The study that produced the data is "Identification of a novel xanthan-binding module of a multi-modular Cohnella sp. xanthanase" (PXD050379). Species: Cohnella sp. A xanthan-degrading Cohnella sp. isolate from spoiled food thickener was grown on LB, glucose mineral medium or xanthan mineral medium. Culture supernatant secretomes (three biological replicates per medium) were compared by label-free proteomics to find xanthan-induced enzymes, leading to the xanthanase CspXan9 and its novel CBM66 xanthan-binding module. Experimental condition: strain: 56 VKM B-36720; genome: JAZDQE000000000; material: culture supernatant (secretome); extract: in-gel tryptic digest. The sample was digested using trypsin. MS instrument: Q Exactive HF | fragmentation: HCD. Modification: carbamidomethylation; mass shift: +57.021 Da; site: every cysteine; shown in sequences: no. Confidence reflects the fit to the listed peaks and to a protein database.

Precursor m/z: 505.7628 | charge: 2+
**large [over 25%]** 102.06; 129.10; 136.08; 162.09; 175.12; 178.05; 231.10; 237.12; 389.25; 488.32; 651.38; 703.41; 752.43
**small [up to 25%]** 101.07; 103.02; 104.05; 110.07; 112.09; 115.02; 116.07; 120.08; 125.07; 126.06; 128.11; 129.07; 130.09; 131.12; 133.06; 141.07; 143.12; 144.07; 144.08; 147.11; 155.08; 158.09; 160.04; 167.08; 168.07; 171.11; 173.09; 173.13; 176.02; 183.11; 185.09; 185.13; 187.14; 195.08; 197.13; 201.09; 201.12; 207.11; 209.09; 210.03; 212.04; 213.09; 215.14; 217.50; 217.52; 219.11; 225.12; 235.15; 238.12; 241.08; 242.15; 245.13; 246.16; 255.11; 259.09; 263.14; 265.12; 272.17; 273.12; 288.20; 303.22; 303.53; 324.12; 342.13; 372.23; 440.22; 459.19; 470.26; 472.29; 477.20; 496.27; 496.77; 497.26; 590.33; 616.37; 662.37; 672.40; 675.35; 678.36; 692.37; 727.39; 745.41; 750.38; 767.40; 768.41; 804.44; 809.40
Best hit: EETYVTIR (near certain)
PTMs: none | Calculated monoisotopic mass: 1009.5080 Da | Mass error: +3.0 ppm | Bond coverage: 6 of 7 | Observed mass: 1009.511 Da | Order taken from the database: none
Peak assignments: [(136.08, "imm(Y)"), (488.32, "y4"), (389.25, "y3"), (175.12, "y1"), (752.43, "y6"), (651.38, "y5"), (231.10, "a2"), (102.06, "a1"), (342.13, "b3-H2O"), (241.08, "b2-H2O"), (288.20, "y2"), (158.09, "y1-NH3"), (259.09, "b2"), (372.23, "y3-NH3"), (112.09, "imm(R-NH3)")]